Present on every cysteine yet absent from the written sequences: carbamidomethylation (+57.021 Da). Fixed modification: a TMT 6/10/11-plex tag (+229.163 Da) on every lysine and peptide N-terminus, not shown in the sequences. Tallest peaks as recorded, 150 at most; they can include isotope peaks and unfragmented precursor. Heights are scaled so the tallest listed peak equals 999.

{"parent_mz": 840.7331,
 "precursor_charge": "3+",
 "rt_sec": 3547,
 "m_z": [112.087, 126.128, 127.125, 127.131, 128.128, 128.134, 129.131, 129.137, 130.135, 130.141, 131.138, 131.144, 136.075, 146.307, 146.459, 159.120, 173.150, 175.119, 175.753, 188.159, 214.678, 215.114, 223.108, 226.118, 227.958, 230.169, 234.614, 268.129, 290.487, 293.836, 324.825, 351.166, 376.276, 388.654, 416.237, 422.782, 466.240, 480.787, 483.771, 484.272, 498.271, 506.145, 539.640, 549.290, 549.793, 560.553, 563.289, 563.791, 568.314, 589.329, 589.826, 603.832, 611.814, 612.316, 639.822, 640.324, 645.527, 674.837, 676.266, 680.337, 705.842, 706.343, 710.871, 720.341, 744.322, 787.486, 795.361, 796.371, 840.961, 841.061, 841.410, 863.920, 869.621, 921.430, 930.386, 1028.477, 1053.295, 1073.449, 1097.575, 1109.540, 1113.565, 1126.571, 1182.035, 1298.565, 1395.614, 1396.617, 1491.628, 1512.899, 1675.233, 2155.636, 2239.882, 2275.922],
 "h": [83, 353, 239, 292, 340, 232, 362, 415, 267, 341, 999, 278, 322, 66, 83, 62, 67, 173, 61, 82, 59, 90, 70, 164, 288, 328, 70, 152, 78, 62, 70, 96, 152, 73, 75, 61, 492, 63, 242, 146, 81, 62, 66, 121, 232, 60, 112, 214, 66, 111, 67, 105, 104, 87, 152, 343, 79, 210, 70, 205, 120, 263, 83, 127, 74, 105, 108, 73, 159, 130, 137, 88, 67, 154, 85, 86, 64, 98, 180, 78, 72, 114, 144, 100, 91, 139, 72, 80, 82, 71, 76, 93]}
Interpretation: YGRPQYMPPQYDDVDAYGR
Confidence: 0.90
Close rivals: none
Molecular formula: C110[13C]4H163N28[15N]O34S
Error: +1.3 ppm
Matched intensity: 50%
Backbone bonds with an ion: 8 of 18
Measured neutral mass: 2519.177 Da
Order not shown by the fragments: Y1-Q5, Y6-M7, P9-Q10, Y11-D12, V14-D15, A16-G18
Peak assignments: 131.138 tag reporter | 466.240 y4 | 129.137 tag reporter | 129.131 tag reporter | 126.128 tag reporter | 130.141 tag reporter | 128.128 tag reporter | 230.169 intact tag | 136.075 immonium Y | 127.131 tag reporter | 131.144 tag reporter | 130.135 tag reporter | 127.125 tag reporter | 128.134 tag reporter | 680.337 y6 | 175.119 y1 | 1396.617 y12 M+1 | 563.289 b7²⁺ | 589.329 b3-NH3 | 795.361 y7 | 611.814 b8²⁺ | 1298.565 y11 | 1073.449 y9 | 1395.614 y12 | 215.114 y2-NH3 | 612.316 b8²⁺ M+1 | 112.087 immonium R-NH3 | 416.237 b5²⁺ | 796.371 y7 M+1

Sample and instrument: The sample is from Drosophila melanogaster. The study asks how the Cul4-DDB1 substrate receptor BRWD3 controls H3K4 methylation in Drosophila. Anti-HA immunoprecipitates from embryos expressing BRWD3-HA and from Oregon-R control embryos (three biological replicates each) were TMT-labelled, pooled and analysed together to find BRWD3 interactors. Sample details: material: embryos; time: 18-24 h after egg laying; extract: anti-HA immunoprecipitation; mixed conditions: BRWD3-HA IP and Oregon-R control IP, 3 replicates each. Proteins were proteolysed with trypsin. Recorded with HCD fragmentation (instrument: Orbitrap Fusion).